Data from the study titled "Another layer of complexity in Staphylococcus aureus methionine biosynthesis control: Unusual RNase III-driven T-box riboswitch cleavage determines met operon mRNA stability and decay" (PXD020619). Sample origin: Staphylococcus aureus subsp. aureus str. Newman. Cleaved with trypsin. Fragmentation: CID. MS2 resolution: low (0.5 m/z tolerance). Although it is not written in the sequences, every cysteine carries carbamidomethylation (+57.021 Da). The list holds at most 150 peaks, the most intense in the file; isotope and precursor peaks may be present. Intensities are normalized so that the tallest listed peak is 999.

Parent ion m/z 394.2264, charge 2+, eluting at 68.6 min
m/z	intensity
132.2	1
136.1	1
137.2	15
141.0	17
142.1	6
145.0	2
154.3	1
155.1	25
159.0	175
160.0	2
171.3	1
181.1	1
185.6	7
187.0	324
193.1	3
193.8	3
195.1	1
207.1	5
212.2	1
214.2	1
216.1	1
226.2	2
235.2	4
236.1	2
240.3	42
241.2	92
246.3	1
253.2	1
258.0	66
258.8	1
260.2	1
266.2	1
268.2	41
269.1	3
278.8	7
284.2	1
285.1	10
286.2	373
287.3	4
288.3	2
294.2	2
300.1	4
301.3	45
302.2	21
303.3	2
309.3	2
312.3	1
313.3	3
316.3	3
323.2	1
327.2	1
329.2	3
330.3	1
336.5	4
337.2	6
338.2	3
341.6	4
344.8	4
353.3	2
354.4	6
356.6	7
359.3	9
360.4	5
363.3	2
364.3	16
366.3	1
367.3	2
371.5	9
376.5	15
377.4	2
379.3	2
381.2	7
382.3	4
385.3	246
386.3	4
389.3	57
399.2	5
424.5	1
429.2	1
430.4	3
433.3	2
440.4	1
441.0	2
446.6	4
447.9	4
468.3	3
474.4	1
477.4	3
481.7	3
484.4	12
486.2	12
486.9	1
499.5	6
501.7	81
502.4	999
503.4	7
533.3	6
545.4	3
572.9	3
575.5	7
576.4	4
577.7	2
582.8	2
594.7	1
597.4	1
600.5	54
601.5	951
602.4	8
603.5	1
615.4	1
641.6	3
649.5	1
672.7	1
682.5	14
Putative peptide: DAVLSFK[+8.0142]
P(correct): 99%
Mods: a heavy SILAC label on K7 | Theoretical neutral mass: 786.4367 Da | Precursor mass error: +2.0 ppm | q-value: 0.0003 | Measured neutral mass: 786.438 Da | Stretches of unproven order: D1-A2
Fragment ions: 155.1 [y1] | 302.2 [y2] | 389.3 [y3] | 502.4 [y4] | 601.5 [y5] | 301.3 [y5^2] | 187.0 [b2] | 286.2 [b3] | 268.2 [b3-H2O] | 159.0 [a2] | 385.3 [precursor-H2O^2] | 503.4 [y4 isotope] | 602.4 [y5 isotope]